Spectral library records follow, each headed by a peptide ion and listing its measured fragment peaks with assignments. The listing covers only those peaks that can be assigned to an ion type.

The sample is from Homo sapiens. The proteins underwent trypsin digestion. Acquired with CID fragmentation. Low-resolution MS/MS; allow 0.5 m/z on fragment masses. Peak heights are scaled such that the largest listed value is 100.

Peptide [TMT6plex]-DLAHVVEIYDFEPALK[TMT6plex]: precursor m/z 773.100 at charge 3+
pic 376.27 / 9 (y(1)+)
pic 377.22 / 2 (y(1)+ iso1)
pic 489.35 / 5 (y(2)+)
pic 497.47 / 17 (b(7)++)
pic 554.00 / 17 (b(8)++)
pic 560.31 / 2 (y(3)+)
pic 635.48 / 9 (b(9)++)
pic 657.36 / 52 (y(4)+)
pic 658.42 / 13 (y(4)+ iso1)
pic 692.77 / 28 (b(10)++)
pic 786.48 / 9 (y(5)+)
pic 787.45 / 3 (y(5)+ iso1)
pic 822.16 / 8 (b(12)-H2O++)
pic 831.09 / 100 (b(12)++)
pic 864.64 / 3 (b(6)+)
pic 915.08 / 7 (b(14)++)
pic 933.57 / 7 (y(6)+)
pic 934.42 / 3 (y(6)+ iso1)
pic 971.65 / 12 (b(15)++)
pic 1048.54 / 6 (y(7)+)
pic 1211.68 / 4 (y(8)+)
How sure: secure, 99%

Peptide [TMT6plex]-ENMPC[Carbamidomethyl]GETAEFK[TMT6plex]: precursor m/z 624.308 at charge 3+
pic 376.37 / 47 (y(1)+)
pic 377.52 / 8 (y(1)+ iso1)
pic 523.35 / 67 (y(2)+)
pic 601.55 / 100 (b(9)-H2O++)
pic 604.32 / 16 (b(3)+)
pic 610.12 / 30 (b(9)++)
pic 618.42 / 35 (precursor-H2O+++)
pic 652.40 / 53 (y(3)+)
pic 701.51 / 14 (b(4)+)
pic 748.19 / 34 (b(11)++)
How sure: secure, 99%

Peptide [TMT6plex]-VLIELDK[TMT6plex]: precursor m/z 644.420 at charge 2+
pic 301.28 / 17 (a(1)+)
pic 329.27 / 41 (b(1)+)
pic 359.27 / 6 (y(1)-NH3+)
pic 376.30 / 100 (y(1)+)
pic 377.35 / 15 (y(1)+ iso1)
pic 414.30 / 5 (a(2)+)
pic 442.33 / 42 (b(2)+)
pic 443.35 / 10 (b(2)+ iso1)
pic 491.30 / 19 (y(2)+)
pic 555.37 / 33 (b(3)+)
pic 556.39 / 9 (b(3)+ iso1)
pic 604.30 / 35 (y(3)+)
pic 605.44 / 11 (y(3)+ iso1)
pic 635.57 / 45 (precursor-H2O++)
pic 684.34 / 38 (b(4)+)
pic 685.29 / 12 (b(4)+ iso1)
pic 715.36 / 5 (y(4)-H2O+)
pic 797.47 / 14 (b(5)+)
pic 798.41 / 5 (b(5)+ iso1)
pic 846.53 / 34 (y(5)+)
pic 847.51 / 8 (y(5)+ iso1)
pic 912.53 / 77 (b(6)+)
pic 913.58 / 27 (b(6)+ iso1)
pic 959.58 / 52 (y(6)+)
pic 960.67 / 18 (y(6)+ iso1)
How sure: secure, 99%

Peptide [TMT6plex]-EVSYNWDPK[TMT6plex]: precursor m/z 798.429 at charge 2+
pic 331.22 / 2 (a(1)+)
pic 376.29 / 9 (y(1)+)
pic 458.23 / 3 (b(2)+)
pic 473.34 / 91 (y(2)+)
pic 474.19 / 15 (y(2)+ iso1)
pic 774.37 / 2 (y(4)+)
pic 789.64 / 13 (precursor-H2O++)
pic 822.32 / 4 (b(5)+)
pic 1008.48 / 3 (b(6)+)
pic 1009.47 / 2 (b(6)+ iso1)
pic 1106.45 / 3 (b(7)-NH3+)
pic 1107.46 / 2 (b(7)-NH3+ iso1)
pic 1123.66 / 100 (b(7)+)
pic 1237.75 / 4 (y(8)+)
pic 1238.76 / 3 (y(8)+ iso1)
How sure: secure, 99%

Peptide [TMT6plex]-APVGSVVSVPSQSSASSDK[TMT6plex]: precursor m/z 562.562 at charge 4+
pic 333.33 / 2 (y(4)++)
pic 370.95 / 13 (b(6)++)
pic 376.39 / 7 (y(1)+)
pic 491.32 / 13 (y(2)+)
pic 497.48 / 2 (b(3)+)
pic 504.56 / 94 (b(9)-H2O++)
pic 513.65 / 14 (b(9)++)
pic 578.38 / 6 (y(3)+)
pic 579.37 / 1 (y(3)+ iso1)
pic 603.05 / 16 (y(10)-H2O++)
pic 612.08 / 100 (y(10)++)
pic 623.43 / 4 (b(5)-H2O+)
pic 641.38 / 3 (b(5)+)
pic 661.30 / 7 (y(11)++)
pic 665.40 / 5 (y(4)+)
pic 705.23 / 31 (y(12)++)
pic 740.40 / 8 (b(6)+)
pic 741.50 / 3 (b(6)+ iso1)
pic 745.41 / 2 (y(13)-H2O++)
pic 754.76 / 15 (y(13)++)
How sure: secure, 99%

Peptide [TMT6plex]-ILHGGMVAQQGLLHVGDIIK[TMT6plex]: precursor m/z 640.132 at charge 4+
pic 354.43 / 43 (b(5)++)
pic 376.31 / 27 (y(1)+)
pic 377.25 / 6 (y(1)+ iso1)
pic 419.98 / 53 (b(6)++)
pic 469.52 / 59 (b(7)++)
pic 489.36 / 39 (y(2)+)
pic 504.97 / 34 (b(8)++)
pic 562.58 / 66 (b(14)+++ or y(8)++)
pic 569.17 / 31 (b(9)++)
pic 593.38 / 10 (b(3)+)
pic 594.30 / 3 (b(3)+ iso1)
pic 595.69 / 31 (b(15)+++)
pic 602.45 / 15 (y(3)+)
pic 603.52 / 4 (y(3)+ iso1)
pic 614.49 / 13 (b(16)+++)
pic 632.96 / 18 (b(10)++)
pic 647.64 / 18 (y(10)++)
pic 653.05 / 58 (b(17)+++ or b(11)-NH3++)
pic 661.70 / 15 (b(11)++)
pic 718.17 / 33 (b(12)++)
pic 774.45 / 46 (y(5)+ or b(13)++)
pic 775.66 / 54 (y(12)++)
pic 811.28 / 100 (y(13)++)
pic 843.04 / 4 (b(14)++)
pic 860.96 / 29 (y(14)++)
pic 873.54 / 13 (y(6)+)
pic 874.58 / 4 (y(6)+ iso1)
pic 937.40 / 5 (b(7)+)
pic 954.61 / 4 (y(16)++)
pic 979.00 / 19 (b(17)++)
pic 983.07 / 5 (y(17)++)
pic 1008.62 / 4 (b(8)+)
pic 1010.73 / 4 (y(7)+)
How sure: secure, 99%